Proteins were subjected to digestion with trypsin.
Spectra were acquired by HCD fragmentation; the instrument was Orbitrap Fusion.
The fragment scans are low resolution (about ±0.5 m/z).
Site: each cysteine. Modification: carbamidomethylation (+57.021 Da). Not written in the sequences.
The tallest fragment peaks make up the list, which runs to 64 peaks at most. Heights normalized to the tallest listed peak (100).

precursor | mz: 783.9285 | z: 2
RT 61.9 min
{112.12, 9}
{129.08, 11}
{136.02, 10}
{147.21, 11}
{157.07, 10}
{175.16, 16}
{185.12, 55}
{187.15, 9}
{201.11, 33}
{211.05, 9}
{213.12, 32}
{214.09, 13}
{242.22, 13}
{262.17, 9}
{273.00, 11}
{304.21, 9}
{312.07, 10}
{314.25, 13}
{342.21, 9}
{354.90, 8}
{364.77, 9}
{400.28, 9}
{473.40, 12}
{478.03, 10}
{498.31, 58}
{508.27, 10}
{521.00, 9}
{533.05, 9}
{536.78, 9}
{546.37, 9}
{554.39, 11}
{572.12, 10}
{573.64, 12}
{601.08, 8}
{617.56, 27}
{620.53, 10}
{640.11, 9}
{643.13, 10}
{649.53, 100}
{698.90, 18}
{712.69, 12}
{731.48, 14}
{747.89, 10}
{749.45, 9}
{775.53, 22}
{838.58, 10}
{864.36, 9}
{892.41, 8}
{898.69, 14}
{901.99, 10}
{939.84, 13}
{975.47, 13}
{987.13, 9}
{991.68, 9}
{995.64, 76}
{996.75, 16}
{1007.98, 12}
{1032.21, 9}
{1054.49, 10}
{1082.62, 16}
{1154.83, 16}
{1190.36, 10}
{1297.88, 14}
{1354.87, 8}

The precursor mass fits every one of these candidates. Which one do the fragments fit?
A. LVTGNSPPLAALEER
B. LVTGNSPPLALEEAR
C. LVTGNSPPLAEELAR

Select A (LVTGNSPPLAALEER). Matched b and y ion counts: 12 for A, 10 for B and 10 for C.

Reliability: confident
Fragment ions: y(1) at 175.16, y(2) at 304.21, y(4) at 546.37, y(9) at 995.64, y(9) 2+ at 498.31, y(10) at 1082.62, y(13) at 1354.87, b(2) at 213.12, b(3) at 314.25, y(1)-H2O at 157.07, b(6)-H2O at 554.39, b(8)-NH3 at 749.45, a(2) at 185.12, y(9) 13C at 996.75